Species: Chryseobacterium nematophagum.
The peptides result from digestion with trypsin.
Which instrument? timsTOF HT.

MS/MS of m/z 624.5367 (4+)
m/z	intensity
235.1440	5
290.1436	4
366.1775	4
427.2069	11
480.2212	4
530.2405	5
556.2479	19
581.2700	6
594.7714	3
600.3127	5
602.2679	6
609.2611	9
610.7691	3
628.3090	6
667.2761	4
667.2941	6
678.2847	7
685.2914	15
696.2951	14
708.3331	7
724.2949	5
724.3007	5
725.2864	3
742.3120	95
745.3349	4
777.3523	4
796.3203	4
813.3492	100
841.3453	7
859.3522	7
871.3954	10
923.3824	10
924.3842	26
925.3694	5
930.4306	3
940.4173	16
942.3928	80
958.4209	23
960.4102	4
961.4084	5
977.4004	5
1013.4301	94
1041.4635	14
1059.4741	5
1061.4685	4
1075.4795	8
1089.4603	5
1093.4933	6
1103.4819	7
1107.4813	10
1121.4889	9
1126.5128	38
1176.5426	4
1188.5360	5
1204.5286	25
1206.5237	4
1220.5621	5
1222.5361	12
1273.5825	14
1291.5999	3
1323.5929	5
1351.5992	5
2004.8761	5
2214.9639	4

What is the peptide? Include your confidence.
YVDLHNESYTFLAEAGEEHDR, 0.99

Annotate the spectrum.
290.1436 → y2+
427.2069 → y3+
556.2479 → y4+
685.2914 → y5+
742.3120 → y6+
813.3492 → y7+
942.3928 → y8+
1013.4301 → y9+
1126.5128 → y10+
1273.5825 → y11+
2004.8761 → y17+
1059.4741 → y18++
530.2405 → y18++++
628.3090 → b5+
871.3954 → b7+
958.4209 → b8+
1121.4889 → b9+
1222.5361 → b10+
1103.4819 → b19++
667.2761 → y5-H2O+
724.3007 → y6-H2O+
725.2864 → y6-NH3+
796.3203 → y7-NH3+
924.3842 → y8-H2O+
925.3694 → y8-NH3+
2214.9639 → y19-H2O+
940.4173 → b8-H2O+
1204.5286 → b10-H2O+
1351.5992 → b11-H2O+
235.1440 → a2+
600.3127 → a5+
930.4306 → a8+
1093.4933 → a9+
366.1775 → internal DLH
480.2212 → internal DLHN